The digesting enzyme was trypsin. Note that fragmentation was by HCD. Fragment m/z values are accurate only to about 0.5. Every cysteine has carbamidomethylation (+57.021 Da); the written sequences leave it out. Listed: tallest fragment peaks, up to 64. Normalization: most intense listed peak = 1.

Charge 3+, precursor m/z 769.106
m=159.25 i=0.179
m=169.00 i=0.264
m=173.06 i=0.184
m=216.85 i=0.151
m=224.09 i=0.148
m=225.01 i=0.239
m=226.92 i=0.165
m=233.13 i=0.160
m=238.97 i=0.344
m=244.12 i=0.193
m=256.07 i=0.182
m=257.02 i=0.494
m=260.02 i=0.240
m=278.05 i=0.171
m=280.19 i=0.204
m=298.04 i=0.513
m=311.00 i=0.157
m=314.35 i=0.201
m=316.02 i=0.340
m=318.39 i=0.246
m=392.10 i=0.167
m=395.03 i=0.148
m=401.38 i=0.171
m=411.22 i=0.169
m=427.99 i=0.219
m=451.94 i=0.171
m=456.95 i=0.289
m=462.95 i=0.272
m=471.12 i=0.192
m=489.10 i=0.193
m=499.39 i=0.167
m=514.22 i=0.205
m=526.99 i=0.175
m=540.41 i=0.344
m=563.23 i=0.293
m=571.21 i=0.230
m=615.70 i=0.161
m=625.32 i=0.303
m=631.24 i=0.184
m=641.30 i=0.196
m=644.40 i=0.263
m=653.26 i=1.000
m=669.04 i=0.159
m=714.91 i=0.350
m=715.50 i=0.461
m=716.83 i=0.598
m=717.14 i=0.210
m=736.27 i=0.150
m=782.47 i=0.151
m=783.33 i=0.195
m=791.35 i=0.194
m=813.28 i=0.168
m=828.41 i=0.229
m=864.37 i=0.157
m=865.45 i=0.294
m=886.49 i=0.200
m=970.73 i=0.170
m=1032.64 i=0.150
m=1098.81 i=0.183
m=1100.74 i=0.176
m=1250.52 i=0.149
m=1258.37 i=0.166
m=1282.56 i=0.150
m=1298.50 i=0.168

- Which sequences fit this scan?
  PAELELIVPSPAFILAAESLPK
Reliability: almost certain, 99%

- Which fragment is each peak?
  - 169.00: b2+
- 244.12: y2+
- 298.04: b3+
- 411.22: b4+
- 625.32: a6+
- 644.40: y6+
- 653.26: b6+
- 715.50: y7+
- 828.41: y8+
- 865.45: b8+